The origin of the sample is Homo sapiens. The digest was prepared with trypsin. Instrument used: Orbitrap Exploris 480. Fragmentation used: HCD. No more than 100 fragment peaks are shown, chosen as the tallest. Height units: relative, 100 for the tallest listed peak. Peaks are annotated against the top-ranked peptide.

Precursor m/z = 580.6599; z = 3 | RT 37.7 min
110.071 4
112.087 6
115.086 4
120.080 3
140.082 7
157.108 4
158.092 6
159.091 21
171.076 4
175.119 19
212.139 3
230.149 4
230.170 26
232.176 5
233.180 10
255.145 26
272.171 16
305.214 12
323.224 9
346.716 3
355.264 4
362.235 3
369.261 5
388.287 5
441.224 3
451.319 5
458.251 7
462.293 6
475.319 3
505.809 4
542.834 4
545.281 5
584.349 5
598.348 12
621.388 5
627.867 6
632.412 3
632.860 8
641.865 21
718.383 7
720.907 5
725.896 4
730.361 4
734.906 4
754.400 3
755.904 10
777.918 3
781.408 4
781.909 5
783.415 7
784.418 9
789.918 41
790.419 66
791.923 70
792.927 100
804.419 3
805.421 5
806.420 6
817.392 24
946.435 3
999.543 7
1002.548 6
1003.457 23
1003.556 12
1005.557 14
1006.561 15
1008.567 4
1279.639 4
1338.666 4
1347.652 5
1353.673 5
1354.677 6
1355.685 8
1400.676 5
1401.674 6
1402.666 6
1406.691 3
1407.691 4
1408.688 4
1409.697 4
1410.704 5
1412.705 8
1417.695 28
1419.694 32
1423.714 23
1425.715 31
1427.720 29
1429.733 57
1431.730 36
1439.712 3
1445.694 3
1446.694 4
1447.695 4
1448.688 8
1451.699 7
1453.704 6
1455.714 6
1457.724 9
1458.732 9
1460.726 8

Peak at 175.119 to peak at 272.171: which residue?
A gap of 97.052 fits proline (P), residue mass 97.053.

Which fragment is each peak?
175.119 y1 +R, 272.171 y2 +P, 458.251 y3 +W, 545.281 y4 +S, 730.361 y6 +GQ, 817.392 y7 +S, 946.435 y8 +E, 1003.457 y9 +G, 369.261 b1²⁺ +[TMTpro]-K[TMTpro], 462.293 b3²⁺ +GE, 505.809 b4²⁺ +S, 598.348 b6²⁺ +GQ, 641.865 b7²⁺ +S, 734.906 b8²⁺ +W, 157.108 y1-H2O, 158.092 y1-NH3, 255.145 y2-NH3, 441.224 y3-NH3, 632.860 b7-H2O²⁺, 725.896 b8-H2O²⁺, 112.087 imm R-NH3, 159.091 imm W, 305.214 tag ion

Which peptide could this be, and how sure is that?
[TMTpro]-K[TMTpro]GESGQSWPR, near certain, 99%

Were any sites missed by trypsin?
Yes, 1; the enzyme did not cut after K1.